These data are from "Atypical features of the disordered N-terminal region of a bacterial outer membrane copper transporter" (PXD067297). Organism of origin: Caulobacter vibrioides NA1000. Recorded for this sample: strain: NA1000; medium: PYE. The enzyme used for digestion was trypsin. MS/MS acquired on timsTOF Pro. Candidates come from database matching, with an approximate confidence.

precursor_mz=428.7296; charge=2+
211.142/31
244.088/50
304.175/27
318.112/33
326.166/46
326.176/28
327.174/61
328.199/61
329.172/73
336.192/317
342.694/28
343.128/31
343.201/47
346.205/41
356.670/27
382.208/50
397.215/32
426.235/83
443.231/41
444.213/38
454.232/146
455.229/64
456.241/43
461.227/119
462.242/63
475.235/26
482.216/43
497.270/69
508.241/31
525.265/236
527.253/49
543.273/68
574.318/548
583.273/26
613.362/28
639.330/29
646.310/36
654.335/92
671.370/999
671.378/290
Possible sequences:
* GQPLDQAK, probability 95%
Modified residues: none
Elemental formula: C36H61N11O13
Calculated monoisotopic mass: 855.4450 Da
Intensity explained: 64%
Bonds covered: 4 of 7
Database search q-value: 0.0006
Organism: Caulobacter vibrioides
Order taken from the database: G1-Q2, Q6-K8
Labelled peaks: 211.14 -> internal PL, 328.20 -> y3-H2O, 336.19 -> y6^2, 346.21 -> y3, 443.23 -> y4-H2O, 444.21 -> y4-NH3, 454.23 -> internal QPLD, 461.23 -> y4, 525.27 -> internal PLDQA, 574.32 -> y5, 654.34 -> y6-NH3, 671.37 -> y6